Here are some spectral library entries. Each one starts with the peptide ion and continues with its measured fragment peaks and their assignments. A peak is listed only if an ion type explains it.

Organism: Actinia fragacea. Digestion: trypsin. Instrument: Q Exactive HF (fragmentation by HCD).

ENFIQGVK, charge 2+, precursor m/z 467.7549
(101.07; 8) <Q immonium>
(102.06; 19) <a1+>
(120.08; 100) <F immonium>
(129.10; 31) <y1-H2O+>
(130.09; 23) <y1-NH3+>
(147.11; 52) <y1+>
(186.09; 6) <internal-QG>
(216.10; 6) <a2+>
(226.08; 31) <b2-H2O+>
(227.07; 5) <b2-NH3+>
(233.17; 13) <internal-FI-CO>
(242.15; 7) <internal-IQ>
(244.09; 18) <b2+>
(246.18; 8) <y2+>
(261.16; 5) <internal-FI>
(285.16; 14) <internal-QGV>
(299.17; 8) <internal-IQG>
(303.20; 57) <y3+>
(373.15; 27) <b3-H2O+>
(391.16; 4) <b3+>
(413.25; 26) <y4-H2O+>
(414.23; 56) <y4-NH3+>
(431.26; 58) <y4+>
(446.24; 4) <internal-FIQG>
(486.23; 5) <b4-H2O+>
(544.35; 47) <y5+>
(674.38; 11) <y6-NH3+>
(691.41; 45) <y6+>
(805.45; 5) <y7+>
How sure: secure